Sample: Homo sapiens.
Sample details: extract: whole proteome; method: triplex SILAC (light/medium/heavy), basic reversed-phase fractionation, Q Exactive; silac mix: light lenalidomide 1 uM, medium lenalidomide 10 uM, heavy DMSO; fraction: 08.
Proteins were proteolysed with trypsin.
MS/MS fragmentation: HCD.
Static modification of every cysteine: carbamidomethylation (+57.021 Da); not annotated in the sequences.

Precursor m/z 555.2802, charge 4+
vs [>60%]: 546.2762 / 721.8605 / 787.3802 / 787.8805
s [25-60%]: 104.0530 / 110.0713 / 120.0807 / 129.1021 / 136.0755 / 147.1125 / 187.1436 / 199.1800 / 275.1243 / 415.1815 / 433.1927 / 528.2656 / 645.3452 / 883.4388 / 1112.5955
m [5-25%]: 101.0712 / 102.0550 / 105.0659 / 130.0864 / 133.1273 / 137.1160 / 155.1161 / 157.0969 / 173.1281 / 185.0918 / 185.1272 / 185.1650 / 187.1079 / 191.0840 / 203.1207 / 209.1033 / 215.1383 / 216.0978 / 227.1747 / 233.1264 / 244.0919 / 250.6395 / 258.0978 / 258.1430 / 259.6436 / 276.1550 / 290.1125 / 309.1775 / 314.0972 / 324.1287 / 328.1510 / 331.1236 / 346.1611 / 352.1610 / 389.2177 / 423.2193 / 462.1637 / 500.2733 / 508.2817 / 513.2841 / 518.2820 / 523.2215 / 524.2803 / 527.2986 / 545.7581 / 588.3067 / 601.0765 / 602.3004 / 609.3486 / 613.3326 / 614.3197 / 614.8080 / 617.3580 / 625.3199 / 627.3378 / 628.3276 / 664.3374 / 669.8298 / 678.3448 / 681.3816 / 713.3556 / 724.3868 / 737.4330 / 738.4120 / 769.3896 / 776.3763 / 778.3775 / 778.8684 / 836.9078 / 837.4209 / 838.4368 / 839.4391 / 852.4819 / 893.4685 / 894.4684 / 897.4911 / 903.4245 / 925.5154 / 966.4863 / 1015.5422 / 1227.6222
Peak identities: 101.0712: Q immonium, 102.0550: E immonium, 104.0530: M immonium, 110.0713: H immonium, 120.0807: F immonium, 129.1021: y1-H2O, 130.0864: y1-NH3, 136.0755: Y immonium, 147.1125: y1, 209.1033: HA internal, 216.0978: SQ internal, 244.0919: QD internal, 258.1430: y2-H2O, 275.1243: b2, 276.1550: y2, 328.1510: b3-H2O, 331.1236: SQD internal, 346.1611: b3, 389.2177: PYK internal, 415.1815: b4-H2O, 423.2193: y3, 433.1927: b4, 462.1637: MSQD internal, 518.2820: a5, 528.2656: b5-H2O, 546.2762: b5, 614.3197: y10^2, 625.3199: y5, 627.3378: b6-H2O, 645.3452: b6, 669.8298: y11-NH3^2, 678.3448: y11^2, 721.8605: y12^2, 724.3868: y6, 778.3775: y13-H2O^2, 778.8684: y13-NH3^2, 787.3802: y13^2, 787.8805: y13^2 isotope, 836.9078: y14^2, 852.4819: y7, 1015.5422: y8, 1112.5955: y9, 1227.6222: y10
Proposed sequence: HHASLVMSQDPYKVTTFEK 99%
Modifications: none | Calculated monoisotopic mass: 2217.0888 Da | Precursor mass error: +1.3 ppm | Backbone bonds with an ion: 16 of 18 | Order not fixed by the main ion series: none